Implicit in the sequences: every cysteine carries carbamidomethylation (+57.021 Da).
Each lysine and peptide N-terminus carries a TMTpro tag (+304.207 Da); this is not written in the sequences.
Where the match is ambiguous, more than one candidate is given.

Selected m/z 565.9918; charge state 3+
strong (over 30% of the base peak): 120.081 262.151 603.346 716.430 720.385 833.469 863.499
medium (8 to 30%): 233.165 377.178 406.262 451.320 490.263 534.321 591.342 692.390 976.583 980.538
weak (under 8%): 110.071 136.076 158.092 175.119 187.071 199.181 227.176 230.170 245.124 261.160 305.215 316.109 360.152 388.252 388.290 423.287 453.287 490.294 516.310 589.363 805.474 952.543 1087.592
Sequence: TQGELFLLLDSR - confident
PTMs: only the fixed ones | Elemental formula: C70[13C]7H127N17[15N]2O23 | Theoretical neutral mass: 1694.9528 Da | Error: +0.5 ppm | Intensity explained: 91% | Backbone bonds with an ion: 11 of 11 | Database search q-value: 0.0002 | Observed mass: 1694.954 Da | Residues the ladder does not order: none
Fragment annotation: [(120.081, "immonium F"), (158.092, "y1-NH3"), (175.119, "y1"), (187.071, "internal-GE"), (199.181, "internal-LL-CO"), (227.176, "internal-LL"), (233.165, "internal-LF-CO"), (245.124, "y2-NH3"), (261.160, "internal-LF"), (262.151, "y2"), (305.215, "whole tag"), (360.152, "y3-NH3"), (377.178, "y3"), (406.262, "b1"), (490.263, "y4"), (516.310, "b2-H2O"), (534.321, "b2"), (591.342, "b3"), (603.346, "y5"), (692.390, "a4"), (716.430, "y6"), (720.385, "b4"), (805.474, "a5"), (833.469, "b5"), (863.499, "y7"), (952.543, "a6"), (976.583, "y8"), (980.538, "b6")]

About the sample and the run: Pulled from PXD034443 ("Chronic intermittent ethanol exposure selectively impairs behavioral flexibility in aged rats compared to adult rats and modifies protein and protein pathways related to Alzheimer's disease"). Source species: Rattus norvegicus. Sample details: material: hippocampus; time: young adult (8 weeks old at start); tmt mix: ethanol gavage and water gavage rats; fraction: 6. Protein cleavage by trypsin. What were the spectra measured on? Q Exactive HF.